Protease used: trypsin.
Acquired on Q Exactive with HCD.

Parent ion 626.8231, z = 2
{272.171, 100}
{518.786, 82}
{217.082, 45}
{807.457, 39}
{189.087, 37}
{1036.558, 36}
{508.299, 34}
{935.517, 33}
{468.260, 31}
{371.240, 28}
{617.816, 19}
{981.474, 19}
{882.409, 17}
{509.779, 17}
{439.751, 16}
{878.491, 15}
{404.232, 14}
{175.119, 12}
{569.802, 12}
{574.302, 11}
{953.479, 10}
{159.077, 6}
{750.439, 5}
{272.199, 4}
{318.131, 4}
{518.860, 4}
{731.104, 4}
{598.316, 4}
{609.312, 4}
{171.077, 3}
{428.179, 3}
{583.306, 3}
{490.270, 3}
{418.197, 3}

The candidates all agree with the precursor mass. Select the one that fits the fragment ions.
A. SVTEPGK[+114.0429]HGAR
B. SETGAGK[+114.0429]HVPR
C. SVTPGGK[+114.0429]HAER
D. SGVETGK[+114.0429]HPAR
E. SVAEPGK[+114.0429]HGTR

SETGAGK[+114.0429]HVPR (B).

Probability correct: 0.99
Fragment ions:
ion	m/z
int TG	159.077
y1	175.119
a2	189.087
b2	217.082
y2	272.171
b3	318.131
y3	371.240
y6^2+	404.232
b5-H2O	428.179
y7^2+	439.751
y8^2+	468.260
y4	508.299
y9-H2O^2+	509.779
y9^2+	518.786
y10-H2O^2+	574.302
y10^2+	583.306
prec-H2O^2+	617.816
y5	750.439
y6	807.457
y7	878.491
b8	882.409
y8	935.517
a9	953.479
b9	981.474
y9	1036.558